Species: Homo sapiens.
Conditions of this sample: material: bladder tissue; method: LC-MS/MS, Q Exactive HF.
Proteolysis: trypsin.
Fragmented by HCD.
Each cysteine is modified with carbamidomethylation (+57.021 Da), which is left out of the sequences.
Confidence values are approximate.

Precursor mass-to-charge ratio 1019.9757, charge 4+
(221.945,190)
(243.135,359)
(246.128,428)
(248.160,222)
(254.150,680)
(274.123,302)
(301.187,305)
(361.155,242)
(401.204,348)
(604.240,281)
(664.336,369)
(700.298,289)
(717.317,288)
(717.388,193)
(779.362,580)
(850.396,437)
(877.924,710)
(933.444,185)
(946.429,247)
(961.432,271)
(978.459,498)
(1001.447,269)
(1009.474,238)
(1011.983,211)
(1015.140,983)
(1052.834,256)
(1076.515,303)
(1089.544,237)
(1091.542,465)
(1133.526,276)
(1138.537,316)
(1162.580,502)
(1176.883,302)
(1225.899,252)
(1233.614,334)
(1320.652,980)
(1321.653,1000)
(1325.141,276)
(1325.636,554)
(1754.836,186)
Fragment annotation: 301.187: y3 +GPK, 1089.544: y11, 1754.836: y17, 877.924: y17^2, 1325.141: y25^2, 1015.140: y28^3 +PCH, 1052.834: y29^3 +L, 1076.515: y30^3 +A, 1138.537: y32^3 +GE, 1176.883: y33^3 +D, 1225.899: y34^3 +F, 401.204: b4, 933.444: y18-NH3^2, 254.150: b3-H2O, 1325.636: y25^2 isotope
Plausible peptides:
* ASLEFDGEALPCHPQEQQGVQPLTGCHSGLDSVTEGPK selected as M+1 (high, 90%)
Modified residues: only the fixed ones | Theoretical neutral mass: 4074.8688 Da | Matched intensity: 38% | Organism: Homo sapiens | Measured neutral mass: 4075.874 Da (M+1 peak) | Order not fixed by the main ion series: A1-E4, G7-E8, P11-H13, P14-Q21, P22-H27, S28-E35, G36-K38